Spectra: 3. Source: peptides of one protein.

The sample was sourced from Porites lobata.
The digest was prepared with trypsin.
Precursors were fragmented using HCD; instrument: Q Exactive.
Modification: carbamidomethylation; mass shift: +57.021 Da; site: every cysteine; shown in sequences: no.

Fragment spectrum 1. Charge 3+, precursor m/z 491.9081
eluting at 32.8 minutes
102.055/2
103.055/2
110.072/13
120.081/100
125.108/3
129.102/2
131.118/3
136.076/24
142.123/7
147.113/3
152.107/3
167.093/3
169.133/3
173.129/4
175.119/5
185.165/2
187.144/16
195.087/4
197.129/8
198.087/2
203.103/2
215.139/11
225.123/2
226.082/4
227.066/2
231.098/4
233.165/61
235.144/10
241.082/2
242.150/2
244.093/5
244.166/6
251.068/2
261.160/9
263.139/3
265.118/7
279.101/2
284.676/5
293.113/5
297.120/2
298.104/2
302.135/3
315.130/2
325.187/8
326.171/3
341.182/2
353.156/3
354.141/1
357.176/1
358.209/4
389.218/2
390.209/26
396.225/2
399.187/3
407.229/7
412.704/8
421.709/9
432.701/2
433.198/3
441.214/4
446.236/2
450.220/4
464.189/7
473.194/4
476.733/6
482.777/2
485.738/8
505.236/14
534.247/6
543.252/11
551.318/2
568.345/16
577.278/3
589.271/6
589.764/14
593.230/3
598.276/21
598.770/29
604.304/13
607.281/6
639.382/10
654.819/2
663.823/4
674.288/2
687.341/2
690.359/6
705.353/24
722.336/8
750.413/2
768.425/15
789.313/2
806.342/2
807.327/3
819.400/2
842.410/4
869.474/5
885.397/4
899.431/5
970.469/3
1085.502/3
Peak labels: y1 +R (175.119); y4 +GGT (390.209); y5 +D (505.236); y6 +V (604.304); y7 +T (705.353); y8 +H (842.410); y8^2 (421.709); y9 +G (899.431); y9^2 (450.220); y10 +A (970.469); y10^2 (485.738); y11 +D (1085.502); y11^2 (543.252); y12^2 +Q (607.281); y13^2 +L (663.823); b2 +FL (261.160); b3 +Q (389.218); y7-H2O (687.341); y8-H2O^2 (412.704); y9-H2O^2 (441.214); y12-H2O^2 (598.276); y12-NH3^2 (598.770); y13-H2O^2 (654.819); b9-NH3^2 (476.733); b10-NH3^2 (534.247); a2 (233.165); int GH-CO (167.093); int GH (195.087); int LQ (242.150); int QD (244.093); int QDA (315.130); int LQD (357.176); imm(H) (110.072); imm(F) (120.081)
Shortlist:
* FLQDAGHTVDGGTR (0.99)

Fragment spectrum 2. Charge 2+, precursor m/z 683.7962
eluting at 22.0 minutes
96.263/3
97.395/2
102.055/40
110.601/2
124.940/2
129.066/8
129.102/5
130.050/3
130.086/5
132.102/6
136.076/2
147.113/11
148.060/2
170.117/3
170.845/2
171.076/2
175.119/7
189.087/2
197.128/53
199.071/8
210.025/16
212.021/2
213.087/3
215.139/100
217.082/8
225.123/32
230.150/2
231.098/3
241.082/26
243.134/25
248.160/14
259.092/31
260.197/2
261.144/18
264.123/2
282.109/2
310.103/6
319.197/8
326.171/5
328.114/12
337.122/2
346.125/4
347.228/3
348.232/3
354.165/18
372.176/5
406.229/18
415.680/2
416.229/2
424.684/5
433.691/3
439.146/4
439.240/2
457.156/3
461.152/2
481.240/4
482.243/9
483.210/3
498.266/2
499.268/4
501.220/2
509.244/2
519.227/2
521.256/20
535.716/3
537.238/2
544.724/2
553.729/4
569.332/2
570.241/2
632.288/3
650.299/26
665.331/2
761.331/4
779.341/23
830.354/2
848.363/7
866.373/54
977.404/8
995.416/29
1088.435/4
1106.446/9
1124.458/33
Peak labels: y1 +K (147.113); y2 +T (248.160); y3 +A (319.197); y4 +S (406.229); y5 +D (521.256); y6 +E (650.299); y7 +E (779.341); y8 +S (866.373); y8^2 (433.691); y9 +E (995.416); y10 +E (1124.458); b2 +EI (243.134); b3 +E (372.176); b4 +E (501.220); y1-H2O (129.102); y1-NH3 (130.086); y2-H2O (230.150); y6-H2O (632.288); y7-H2O (761.331); y8-H2O (848.363); y8-H2O^2 (424.684); y9-H2O (977.404); y10-H2O (1106.446); y10-H2O^2 (553.729); b2-H2O (225.123); b3-H2O (354.165); b4-H2O (483.210); b5-H2O (570.241); a1 (102.055); a2 (215.139); int ES-CO (189.087); int ES-H2O (199.071); int ES (217.082); int EE-CO (231.098); int EE-H2O (241.082); int EE (259.092); int EES-H2O (328.114); int EES (346.125); int SEED (461.152)
Shortlist:
* EIEESEEDSATK (0.99)

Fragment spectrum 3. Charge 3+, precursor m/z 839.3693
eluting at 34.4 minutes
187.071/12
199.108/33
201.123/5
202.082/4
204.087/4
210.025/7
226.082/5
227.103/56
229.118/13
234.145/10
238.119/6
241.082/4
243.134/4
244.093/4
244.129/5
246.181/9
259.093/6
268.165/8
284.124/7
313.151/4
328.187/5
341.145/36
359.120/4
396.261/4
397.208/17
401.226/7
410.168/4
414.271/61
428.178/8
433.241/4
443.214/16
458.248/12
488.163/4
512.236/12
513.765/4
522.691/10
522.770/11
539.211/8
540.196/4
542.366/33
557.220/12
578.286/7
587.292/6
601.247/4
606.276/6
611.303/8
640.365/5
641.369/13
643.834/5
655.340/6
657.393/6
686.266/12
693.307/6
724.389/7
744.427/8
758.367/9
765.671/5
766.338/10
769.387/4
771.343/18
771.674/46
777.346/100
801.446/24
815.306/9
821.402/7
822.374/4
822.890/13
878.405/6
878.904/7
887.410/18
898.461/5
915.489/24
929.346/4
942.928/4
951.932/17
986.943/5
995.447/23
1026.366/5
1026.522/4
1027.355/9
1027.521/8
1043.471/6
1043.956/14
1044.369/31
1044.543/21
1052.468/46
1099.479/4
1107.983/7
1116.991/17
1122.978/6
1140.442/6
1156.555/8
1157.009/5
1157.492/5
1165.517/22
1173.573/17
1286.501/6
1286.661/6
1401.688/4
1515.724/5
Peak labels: y2 +VK (246.181); y4 +PA (414.271); y5 +K (542.366); y6 +D (657.393); y7 +S (744.427); y8 +G (801.446); y8^2 (401.226); y9 +N (915.489); y9^2 (458.248); y10^2 +E (522.770); y11 +E (1173.573); y11^2 (587.292); y12 +L (1286.661); y12^2 (643.834); y13 +D (1401.688); y14 +N (1515.724); y14^2 (758.367); y15^2 +E (822.890); y16^2 +E (887.410); y17^2 +E (951.932); y18^2 +S (995.447); y19^2 +N (1052.468); y20^2 +E (1116.991); y21^2 +P (1165.517); y21^3 (777.346); b2 +DA (187.071); b3 +P (284.124); y4-H2O (396.261); y6-NH3 (640.365); y9-NH3 (898.461); y10-H2O (1026.522); y10-H2O^2 (513.765); y11-NH3 (1156.555); y11-H2O^2 (578.286); y16-H2O^2 (878.405); y16-NH3^2 (878.904); y17-H2O^2 (942.928); y18-NH3^2 (986.943); y19-H2O^2 (1043.471); y19-NH3^2 (1043.956); y20-H2O^2 (1107.983); y21-NH3^2 (1157.009); int PE-CO (199.108); int DL-CO (201.123); int NS (202.082); int EN-H2O (226.082); int PE (227.103); int DL (229.118); int EE-H2O (241.082); int LE (243.134); int EN (244.093); int DK (244.129); int EE (259.093); int PAV (268.165); int PEN (341.145); int END (359.120); int PENS (428.178); int EEND (488.163); int PENSE (557.220); int PENSEE (686.266)
Shortlist:
* DAPENSEEENDLEENGSDKPAVK (0.99)

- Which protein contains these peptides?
  Uncharacterized protein (PLOB_00026846, A0ABN8NQQ1).

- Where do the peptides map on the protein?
  EIEESEEDSATK (43-54), DAPENSEEENDLEENGSDKPAVK (101-123), FLQDAGHTVDGGTR (138-151).

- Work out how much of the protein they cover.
  49 of 213 residues (23%).